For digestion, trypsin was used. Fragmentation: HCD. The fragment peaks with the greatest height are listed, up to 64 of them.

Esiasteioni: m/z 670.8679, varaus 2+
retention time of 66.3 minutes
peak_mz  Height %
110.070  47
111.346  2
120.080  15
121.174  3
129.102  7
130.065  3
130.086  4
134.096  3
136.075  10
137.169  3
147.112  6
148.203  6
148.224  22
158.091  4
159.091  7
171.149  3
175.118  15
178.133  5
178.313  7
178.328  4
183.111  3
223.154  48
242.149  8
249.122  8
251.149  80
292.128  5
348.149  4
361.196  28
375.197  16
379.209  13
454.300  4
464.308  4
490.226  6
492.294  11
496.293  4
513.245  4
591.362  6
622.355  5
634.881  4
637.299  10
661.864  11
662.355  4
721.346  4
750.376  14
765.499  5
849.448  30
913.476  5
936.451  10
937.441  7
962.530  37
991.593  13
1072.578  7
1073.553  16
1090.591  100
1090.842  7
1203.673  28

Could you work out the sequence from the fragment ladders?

The precursor ion at m/z 670.8679 carries charge 2+, so its neutral mass is 1339.721 Da.

Take water plus a proton (19.018) as the start and read the y series from the C-terminus:
y1 175.118: +156.100 = R
y3 375.197: +200.079 = maybe A + E; order not shown
y4 490.226: +115.029 = D
y5 637.299: +147.073 = F
y6 750.376: +113.077 = L/I
y7 849.448: +99.072 = V
y8 962.530: +113.082 = L/I
y9 1090.591: +128.061 = Q
y10 1203.673: +113.082 = L/I
Going from the last y ion to the whole peptide (MH+): 137.06 = H

We read the b series from the N-terminus, starting from a proton (1.007):
b2 251.149: +250.142 = maybe H + L/I; order not shown
b3 379.209: +128.060 = Q
b4 492.294: +113.085 = L/I
b5 591.362: +99.068 = V

That gives HLQLVLFD[gap 200.079]R; these steps do not settle the rest. L stands for leucine or isoleucine, which have the same mass.

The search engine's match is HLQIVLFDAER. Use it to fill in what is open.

AE accounts for the 200.079 gap (calc. 200.080).
Its calculated mass is 1339.725 Da, and the precursor gives 1339.721.

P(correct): 0.99
Fragment matches:
m/z 175.118: y1
m/z 375.197: y3
m/z 490.226: y4
m/z 637.299: y5
m/z 750.376: y6
m/z 849.448: y7
m/z 962.530: y8
m/z 1090.591: y9
m/z 1203.673: y10
m/z 251.149: b2
m/z 379.209: b3
m/z 492.294: b4
m/z 591.362: b5
m/z 158.091: y1-NH3
m/z 1072.578: y9-H2O
m/z 1073.553: y9-NH3
m/z 361.196: b3-H2O
m/z 223.154: a2
m/z 661.864: parent-H2O++
m/z 662.355: parent-NH3++
m/z 242.149: int LQ
m/z 454.300: int LQIV
m/z 110.070: Imm-H
m/z 120.080: Imm-F